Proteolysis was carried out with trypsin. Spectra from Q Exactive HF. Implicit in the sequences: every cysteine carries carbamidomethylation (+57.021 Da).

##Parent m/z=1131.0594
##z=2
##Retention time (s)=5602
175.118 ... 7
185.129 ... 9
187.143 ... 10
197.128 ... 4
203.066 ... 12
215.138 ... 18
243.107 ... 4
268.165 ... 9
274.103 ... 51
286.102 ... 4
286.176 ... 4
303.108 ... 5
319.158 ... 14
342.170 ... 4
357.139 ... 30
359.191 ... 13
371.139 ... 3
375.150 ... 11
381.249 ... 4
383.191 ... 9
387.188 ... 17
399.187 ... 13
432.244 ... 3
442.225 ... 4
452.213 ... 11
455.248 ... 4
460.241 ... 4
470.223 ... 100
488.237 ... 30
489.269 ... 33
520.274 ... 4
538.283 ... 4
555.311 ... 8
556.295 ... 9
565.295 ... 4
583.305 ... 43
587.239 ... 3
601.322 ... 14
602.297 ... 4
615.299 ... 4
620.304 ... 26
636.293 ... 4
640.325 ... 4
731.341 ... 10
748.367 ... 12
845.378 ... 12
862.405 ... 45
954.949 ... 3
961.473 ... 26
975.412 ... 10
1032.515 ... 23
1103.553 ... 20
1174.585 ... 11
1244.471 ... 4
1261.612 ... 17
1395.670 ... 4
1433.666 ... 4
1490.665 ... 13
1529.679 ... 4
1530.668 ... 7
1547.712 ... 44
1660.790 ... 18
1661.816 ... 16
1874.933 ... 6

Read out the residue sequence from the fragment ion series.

Precursor m/z = 1131.0594, charge = 2+, neutral mass = 2260.104 Da.

Take water plus a proton (19.018) as the start and read the y series from the C-terminus:
y ion 319.158: +300.140 = a gap that may be H + Y, or N + W (this step gives no order)
y ion 432.244: +113.086 = L/I
y ion 489.269: +57.025 = G
y ion 620.304: +131.035 = M
y ion 748.367: +128.063 = Q
y ion 862.405: +114.038 = N
y ion 961.473: +99.068 = V
y ion 1032.515: +71.042 = A
y ion 1103.553: +71.038 = A
y ion 1174.585: +71.032 = A
y ion 1261.612: +87.027 = S
y ion 1433.666: +172.054 = a gap that may be D + G (this step gives no order)
y ion 1547.712: +114.046 = possibly N, or G + G
y ion 1660.790: +113.078 = L/I
y ion 1874.933: +214.143 = a gap that may be L/I + T (this step gives no order)
Remainder from the last y ion to MH+: 386.18 = residues not identified by this step

For the b series, read from the N-terminus and start from a proton (1.007):
b2 203.066: +202.059 = a gap that may be A + M, or D + S (this step gives no order)
b3 274.103: +71.037 = A
b4 387.188: +113.085 = L/I
b5 488.237: +101.049 = T
b6 601.322: +113.085 = L/I

From these steps alone: [gap 202.059]ALTLL[gap 114.046][gap 172.054]SAAAVNQMGL[gap 300.140]. Leu and Ile weigh the same, so both are written L.

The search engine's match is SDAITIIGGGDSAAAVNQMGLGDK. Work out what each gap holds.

The gap of 202.059 is SD, calculated 202.059.
The gap of 114.046 is GG, calculated 114.043.
The gap of 172.054 is GD, calculated 172.048.
The gap of 300.140 is GDK, calculated 300.143.
Peptide mass: 2260.101 Da (calculated).

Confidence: high
Fragment matches: 470.223 is b5-H2O, 274.103 is b3, 862.405 is y8, 1547.712 is y17, 583.305 is b6-H2O, 489.269 is y5, 488.237 is b5, 961.473 is y9, 620.304 is y6, 1032.515 is y10, 1103.553 is y11, 1660.790 is y18, 215.138 is int IT, 387.188 is b4, 1261.612 is y13, 601.322 is b6, 319.158 is y3, 1490.665 is y16, 359.191 is a4, 203.066 is b2, 845.378 is y8-NH3, 748.367 is y7, 1174.585 is y12, 731.341 is y7-NH3, 187.143 is int IT-CO, 268.165 is int AIT-H2O, 185.129 is int AI, 1530.668 is y17-NH3, 1874.933 is y20, 602.297 is y6-H2O, 460.241 is a5, 243.107 is int NQ, 197.128 is int IT-H2O, 1433.666 is y15, 1529.679 is y17-H2O, 286.176 is int AIT, 432.244 is y4